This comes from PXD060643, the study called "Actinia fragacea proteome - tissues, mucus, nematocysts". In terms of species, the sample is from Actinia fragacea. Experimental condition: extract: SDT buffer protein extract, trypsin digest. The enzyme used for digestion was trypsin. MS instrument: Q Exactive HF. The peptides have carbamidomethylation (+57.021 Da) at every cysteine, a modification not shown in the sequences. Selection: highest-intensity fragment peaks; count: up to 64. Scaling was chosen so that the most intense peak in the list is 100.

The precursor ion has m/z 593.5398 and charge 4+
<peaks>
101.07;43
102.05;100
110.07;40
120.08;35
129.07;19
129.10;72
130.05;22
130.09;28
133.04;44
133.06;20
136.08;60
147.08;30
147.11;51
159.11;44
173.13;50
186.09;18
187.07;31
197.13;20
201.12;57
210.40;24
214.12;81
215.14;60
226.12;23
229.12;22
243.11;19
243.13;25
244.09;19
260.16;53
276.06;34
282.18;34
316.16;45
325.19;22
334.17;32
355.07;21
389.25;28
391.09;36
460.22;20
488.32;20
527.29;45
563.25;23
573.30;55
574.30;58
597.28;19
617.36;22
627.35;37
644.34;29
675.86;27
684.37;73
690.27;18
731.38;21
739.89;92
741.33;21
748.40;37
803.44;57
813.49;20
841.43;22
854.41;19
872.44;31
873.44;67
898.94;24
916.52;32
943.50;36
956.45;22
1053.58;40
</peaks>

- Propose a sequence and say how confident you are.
  ISVCDDGEQNSIHLWEVNKK (99%)

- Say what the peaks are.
  immonium Q = 101.07 | immonium E = 102.05 | immonium H = 110.07 | y1-H2O = 129.10 | y1-NH3 = 130.09 | immonium C(cam) = 133.04 | y1 = 147.11 | a2 = 173.13 | b2 = 201.12 | b3-H2O = 282.18 | y3 = 389.25 | internal-CDD = 391.09 | b4 = 460.22 | y4 = 488.32 | y8++ = 527.29 | y5 = 617.36 | y10++ = 627.35 | y11-NH3++ = 675.86 | y11++ = 684.37 | b6 = 690.27 | y12-NH3++ = 739.89 | y12++ = 748.40 | y6 = 803.44 | y14++ = 841.43 | y15++ = 898.94 | y7 = 916.52 | y16++ = 956.45 | y8 = 1053.58

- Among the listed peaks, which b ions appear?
  b2, b4 and b6.

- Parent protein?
  Lethal(2) giant larvae protein homolog 1-like isoform X1 (LOC116296285, A0A6P8I5D4, Actinia tenebrosa), residues 94 to 113.

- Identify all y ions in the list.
  y1, y3, y4, y5, y6, y7, y8, y10, y11, y12, y14, y15 and y16.